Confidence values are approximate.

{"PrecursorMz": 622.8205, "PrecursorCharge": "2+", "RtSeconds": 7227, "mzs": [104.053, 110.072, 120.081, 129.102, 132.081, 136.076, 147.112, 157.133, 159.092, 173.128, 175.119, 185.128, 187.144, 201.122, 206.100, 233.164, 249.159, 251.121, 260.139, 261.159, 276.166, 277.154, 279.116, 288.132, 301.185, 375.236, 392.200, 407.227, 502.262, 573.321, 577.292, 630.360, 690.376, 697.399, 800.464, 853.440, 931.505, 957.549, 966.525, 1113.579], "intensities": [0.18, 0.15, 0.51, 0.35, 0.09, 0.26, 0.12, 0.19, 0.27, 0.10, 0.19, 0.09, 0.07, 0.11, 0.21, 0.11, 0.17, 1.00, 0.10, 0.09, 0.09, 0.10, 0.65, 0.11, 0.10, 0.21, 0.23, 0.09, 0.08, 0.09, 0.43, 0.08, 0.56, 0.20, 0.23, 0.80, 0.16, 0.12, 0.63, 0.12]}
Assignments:
mz,ion
175.119,y1
375.236,y3
577.292,y5
690.376,y6
853.440,y7
966.525,y8
279.116,b2
392.200,b3
251.121,a2
173.128,int(LS-CO)
201.122,int(LS)
233.164,int(FL-CO)
249.159,int(LY-CO)
261.159,int(FL)
277.154,int(LY)
104.053,imm M
120.081,imm F
136.076,imm Y
Putative peptide: MFLYLSDLSR
Posterior probability: 99%
Lower-ranked matches: none
Monoisotopic mass: 1243.6271 Da
Mass error: -0.5 ppm
Matched intensity: 67%
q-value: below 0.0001
Species: Mus musculus
Precursor neutral mass: 1243.626 Da
Residues the ladder does not order: M1-F2, S6-D7, L8-S9

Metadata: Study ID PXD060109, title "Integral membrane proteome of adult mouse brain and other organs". The sample material stems from Mus musculus. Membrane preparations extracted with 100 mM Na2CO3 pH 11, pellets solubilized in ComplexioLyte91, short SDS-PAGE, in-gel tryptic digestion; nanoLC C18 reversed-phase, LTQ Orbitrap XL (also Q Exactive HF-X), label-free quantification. Sample details: genotype: wild type; material: forebrain; extract: integral membrane fraction (carbonate-extracted); time: adult. The proteins underwent trypsin digestion.